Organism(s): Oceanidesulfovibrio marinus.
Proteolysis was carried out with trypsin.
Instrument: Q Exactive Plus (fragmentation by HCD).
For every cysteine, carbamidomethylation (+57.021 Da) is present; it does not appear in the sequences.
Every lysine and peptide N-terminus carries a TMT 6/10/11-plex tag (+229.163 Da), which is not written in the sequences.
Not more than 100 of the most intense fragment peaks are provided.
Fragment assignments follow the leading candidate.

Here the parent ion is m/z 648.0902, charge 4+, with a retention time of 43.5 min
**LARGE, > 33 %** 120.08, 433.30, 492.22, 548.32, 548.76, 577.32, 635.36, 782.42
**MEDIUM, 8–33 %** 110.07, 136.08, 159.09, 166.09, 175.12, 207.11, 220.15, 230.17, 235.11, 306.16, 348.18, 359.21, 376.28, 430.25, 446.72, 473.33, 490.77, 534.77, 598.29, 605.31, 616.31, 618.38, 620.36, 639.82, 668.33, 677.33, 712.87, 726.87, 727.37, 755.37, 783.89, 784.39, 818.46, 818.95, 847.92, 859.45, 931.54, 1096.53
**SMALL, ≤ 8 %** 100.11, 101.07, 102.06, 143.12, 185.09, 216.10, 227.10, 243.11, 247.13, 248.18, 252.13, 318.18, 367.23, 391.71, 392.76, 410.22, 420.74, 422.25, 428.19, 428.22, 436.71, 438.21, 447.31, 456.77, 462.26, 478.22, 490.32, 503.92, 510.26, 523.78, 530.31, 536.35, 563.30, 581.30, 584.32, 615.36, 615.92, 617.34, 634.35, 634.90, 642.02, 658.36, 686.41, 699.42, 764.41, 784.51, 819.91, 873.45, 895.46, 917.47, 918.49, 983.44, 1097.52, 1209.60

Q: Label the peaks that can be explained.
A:
- 376.28: y1
- 433.30: y2
- 548.32: y3
- 635.36: y4
- 318.18: y4^2
- 782.42: y5
- 391.71: y5^2
- 367.23: b1
- 598.29: b3
- 348.18: b4^2
- 428.19: b5^2
- 983.44: b6
- 492.22: b6^2
- 1096.53: b7
- 548.76: b7^2
- 1209.60: b8
- 605.31: b8^2
- 677.33: b10^2
- 726.87: b11^2
- 755.37: b12^2
- 783.89: b13^2
- 847.92: b15^2
- 530.31: y3-18
- 617.34: y4-18
- 764.41: y5-18
- 639.82: b9-18^2
- 668.33: b10-18^2
- 895.46: b16-18^2
- 207.11: internal-FS-28
- 235.11: internal-FS
- 243.11: internal-GGAG
- 101.07: imm(Q)
- 110.07: imm(H)
- 120.08: imm(F)
- 230.17: intact tag
- 727.37: b11^2 iso1
- 784.39: b13^2 iso1

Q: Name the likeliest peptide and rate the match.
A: HCAPCQILSGVGGAGLFSDGK, high

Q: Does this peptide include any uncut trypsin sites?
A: Missed cleavages: none.

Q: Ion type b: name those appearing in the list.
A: b1, b3, b4, b5, b6, b7, b8, b10, b11, b12, b13 and b15.

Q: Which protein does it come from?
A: FAD-dependent oxidoreductase (E8L03_18010, A0ABX6NJ63), residues 59 to 79; it is shared, with other genes numbering 1.

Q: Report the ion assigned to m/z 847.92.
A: At m/z 847.92: b15^2, corresponding to the first 15 residues (HCAPCQILSGVGGAG), charge 2+.